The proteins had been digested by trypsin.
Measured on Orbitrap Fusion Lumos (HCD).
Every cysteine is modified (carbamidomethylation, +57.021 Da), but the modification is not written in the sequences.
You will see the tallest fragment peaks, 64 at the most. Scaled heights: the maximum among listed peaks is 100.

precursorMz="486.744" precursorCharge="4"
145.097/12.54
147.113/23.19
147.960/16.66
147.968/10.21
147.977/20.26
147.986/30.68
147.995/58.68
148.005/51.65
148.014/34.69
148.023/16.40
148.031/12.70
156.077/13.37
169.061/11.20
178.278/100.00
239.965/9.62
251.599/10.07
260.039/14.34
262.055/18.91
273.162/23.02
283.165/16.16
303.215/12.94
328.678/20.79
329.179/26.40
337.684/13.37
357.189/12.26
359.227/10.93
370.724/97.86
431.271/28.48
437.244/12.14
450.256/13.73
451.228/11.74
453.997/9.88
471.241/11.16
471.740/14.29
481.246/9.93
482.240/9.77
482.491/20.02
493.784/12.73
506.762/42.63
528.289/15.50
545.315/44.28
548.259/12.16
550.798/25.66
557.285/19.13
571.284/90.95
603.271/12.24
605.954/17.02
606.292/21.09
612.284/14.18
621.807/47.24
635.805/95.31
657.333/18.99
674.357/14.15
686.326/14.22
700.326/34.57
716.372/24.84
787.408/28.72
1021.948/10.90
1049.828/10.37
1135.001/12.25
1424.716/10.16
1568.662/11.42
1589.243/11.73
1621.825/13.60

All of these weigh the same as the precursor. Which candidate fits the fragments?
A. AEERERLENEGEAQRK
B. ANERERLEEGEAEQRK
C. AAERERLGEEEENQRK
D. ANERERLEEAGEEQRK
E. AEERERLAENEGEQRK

AAERERLGEEEENQRK, labeled C.

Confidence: 0.99
Assignments: {"147.113": "y1", "273.162": "y4²⁺", "303.215": "y2", "328.678": "y5-H2O²⁺", "337.684": "y5²⁺", "357.189": "b6²⁺", "431.271": "y3", "451.228": "y14⁴⁺", "482.240": "p-H2O⁴⁺", "482.491": "p-NH3⁴⁺", "506.762": "b9²⁺", "528.289": "y4-NH3", "545.315": "y4", "571.284": "b10²⁺", "635.805": "b11²⁺", "657.333": "y5-NH3", "674.357": "y5", "700.326": "b12²⁺"}